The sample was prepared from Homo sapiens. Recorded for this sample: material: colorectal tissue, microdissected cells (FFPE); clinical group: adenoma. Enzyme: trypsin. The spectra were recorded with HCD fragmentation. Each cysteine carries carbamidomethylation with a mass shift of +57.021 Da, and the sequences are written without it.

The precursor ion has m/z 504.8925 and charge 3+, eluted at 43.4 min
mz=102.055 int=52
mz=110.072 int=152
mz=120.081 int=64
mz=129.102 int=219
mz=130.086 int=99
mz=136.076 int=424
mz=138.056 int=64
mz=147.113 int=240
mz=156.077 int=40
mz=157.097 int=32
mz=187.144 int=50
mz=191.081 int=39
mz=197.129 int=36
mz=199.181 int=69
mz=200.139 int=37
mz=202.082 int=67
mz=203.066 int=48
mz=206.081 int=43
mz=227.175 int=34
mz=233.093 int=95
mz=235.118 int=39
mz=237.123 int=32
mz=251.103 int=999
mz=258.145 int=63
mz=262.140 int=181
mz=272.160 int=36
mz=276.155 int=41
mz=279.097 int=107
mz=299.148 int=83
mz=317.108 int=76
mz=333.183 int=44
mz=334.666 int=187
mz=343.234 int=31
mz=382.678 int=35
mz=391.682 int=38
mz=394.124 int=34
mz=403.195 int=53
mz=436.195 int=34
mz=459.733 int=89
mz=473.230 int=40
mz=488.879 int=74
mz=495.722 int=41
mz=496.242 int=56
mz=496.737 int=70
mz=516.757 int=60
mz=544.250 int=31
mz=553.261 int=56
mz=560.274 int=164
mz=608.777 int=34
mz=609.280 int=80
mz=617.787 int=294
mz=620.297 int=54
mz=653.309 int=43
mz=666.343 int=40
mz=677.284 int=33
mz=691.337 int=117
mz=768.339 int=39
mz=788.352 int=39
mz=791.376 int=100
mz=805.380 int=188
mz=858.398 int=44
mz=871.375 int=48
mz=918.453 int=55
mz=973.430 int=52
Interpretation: DYDSNLNASRDDK - 0.99
Modified residues: none; Monoisotopic mass: 1511.6488 Da; Error: +4.5 ppm; Matched intensity: 62%; Cleavages seen: 9 of 12; Protein: Inositol 1,4,5-trisphosphate-gated calcium channel ITPR3 (ITPR3, Q14573); Observed mass: 1511.656 Da; Order not fixed by the main ion series: D1-Y2, S9-D11
What each peak is:
129.102	y1-H2O
130.086	y1-NH3
136.076	immonium Y
147.113	y1
202.082	internal-SN
203.066	internal-DS
251.103	a2
262.140	y2
279.097	b2
317.108	internal-DSN
394.124	b3
403.195	y7++
459.733	y8++
516.757	y9++
560.274	y10++
608.777	y11-H2O++
609.280	y11-NH3++
617.787	y11++
620.297	y5
691.337	y6
788.352	y7-NH3
805.380	y7